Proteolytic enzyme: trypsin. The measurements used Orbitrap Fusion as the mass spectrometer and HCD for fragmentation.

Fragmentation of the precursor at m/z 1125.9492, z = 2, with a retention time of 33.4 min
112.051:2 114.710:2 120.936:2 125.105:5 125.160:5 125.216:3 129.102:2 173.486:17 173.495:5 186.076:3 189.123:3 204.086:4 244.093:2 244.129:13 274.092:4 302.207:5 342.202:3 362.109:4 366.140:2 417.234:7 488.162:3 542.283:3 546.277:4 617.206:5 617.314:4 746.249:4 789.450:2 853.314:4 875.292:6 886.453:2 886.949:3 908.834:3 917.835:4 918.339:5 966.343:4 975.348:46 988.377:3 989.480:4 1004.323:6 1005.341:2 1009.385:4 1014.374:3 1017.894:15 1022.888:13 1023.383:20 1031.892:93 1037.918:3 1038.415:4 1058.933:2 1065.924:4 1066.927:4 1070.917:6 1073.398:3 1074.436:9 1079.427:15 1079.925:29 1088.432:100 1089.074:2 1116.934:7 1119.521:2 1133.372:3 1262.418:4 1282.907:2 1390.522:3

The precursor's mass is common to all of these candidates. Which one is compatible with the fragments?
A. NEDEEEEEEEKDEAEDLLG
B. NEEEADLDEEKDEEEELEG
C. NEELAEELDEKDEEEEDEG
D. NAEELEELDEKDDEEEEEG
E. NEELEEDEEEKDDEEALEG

(A)

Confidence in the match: near certain
Annotated peaks:
y2	189.123
b2	244.093
internal KD	244.129
y3	302.207
internal DLL	342.202
y4	417.234
b4	488.162
y5	546.277
b5	617.206
y6	617.314
b6	746.249
b14++	853.314
b7	875.292
b15-H2O++	908.834
b15++	917.835
b15++ iso1	918.339
b16-H2O++	966.343
b16++	975.348
y9	989.480
b17-H2O++	1022.888
b17-NH3++	1023.383
b17++	1031.892
b18-H2O++	1079.427
b18-NH3++	1079.925
b18++	1088.432
p-H2O++	1116.934
b9	1133.372
b10	1262.418
b11	1390.522